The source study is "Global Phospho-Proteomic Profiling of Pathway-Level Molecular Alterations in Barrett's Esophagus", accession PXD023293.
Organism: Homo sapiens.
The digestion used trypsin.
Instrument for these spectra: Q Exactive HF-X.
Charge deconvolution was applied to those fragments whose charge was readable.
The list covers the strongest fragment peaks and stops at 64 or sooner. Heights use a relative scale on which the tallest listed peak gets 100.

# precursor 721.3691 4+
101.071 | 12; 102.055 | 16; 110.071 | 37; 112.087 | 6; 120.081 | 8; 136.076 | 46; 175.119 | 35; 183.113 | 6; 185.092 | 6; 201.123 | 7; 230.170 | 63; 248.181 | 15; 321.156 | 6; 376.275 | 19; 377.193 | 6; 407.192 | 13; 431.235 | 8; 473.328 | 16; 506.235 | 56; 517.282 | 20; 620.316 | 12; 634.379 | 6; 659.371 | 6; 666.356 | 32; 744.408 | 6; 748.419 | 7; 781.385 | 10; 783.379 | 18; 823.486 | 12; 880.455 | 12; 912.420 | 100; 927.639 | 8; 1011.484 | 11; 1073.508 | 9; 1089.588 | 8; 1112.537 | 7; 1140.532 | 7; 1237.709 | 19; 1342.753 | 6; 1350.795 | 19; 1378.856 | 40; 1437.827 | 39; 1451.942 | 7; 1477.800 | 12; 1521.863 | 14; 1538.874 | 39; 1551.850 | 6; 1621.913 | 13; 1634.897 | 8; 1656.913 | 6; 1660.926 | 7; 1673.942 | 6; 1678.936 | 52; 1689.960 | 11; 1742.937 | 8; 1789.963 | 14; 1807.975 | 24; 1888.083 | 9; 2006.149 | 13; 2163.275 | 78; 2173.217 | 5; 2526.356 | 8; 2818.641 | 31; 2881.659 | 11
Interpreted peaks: y1 175.119 | y5 666.356 | y6 781.385 | y7 880.455 | y8 1237.709 | y9 1350.795 | y10 1437.827 | y11 1538.874 | y13 1742.937 | b4 506.235 | b8 912.420 | b9 1011.484 | b10 1140.532 | y2-NH3 321.156 | y12-CH4SO 1621.913 | y13-CH4SO 1678.936 | y14-CH4SO 1807.975 | y21-CH4SO 2526.356 | a1 102.055 | a10 1112.537 | YGR internal 377.193 | PPPD internal 407.192 | immonium R-NH3 112.087 | immonium Y 136.076 | whole tag 230.170
Proposed sequence: (+42.01)-SYGRPPPDVEGM(+15.99)TSLK(+229.16)VDNLTYR
Match confidence: near certain, 99%
PTMs: acetylation on the N-terminus, oxidation on M12 and a TMT 6/10/11-plex tag on K16 | Formula: C123[13C]4H201N32[15N]O41S | Calculated monoisotopic mass: 2881.4483 Da | Precursor error: -0.3 ppm | Explained intensity: 55% | Protein match: Serine/arginine-rich splicing factor 2 (SRSF2, Q01130) | Organism: Homo sapiens | Neutral mass: 2881.447 Da | Residues the ladder does not order: S1-R4, P5-D8, G11-M12, N19-Y22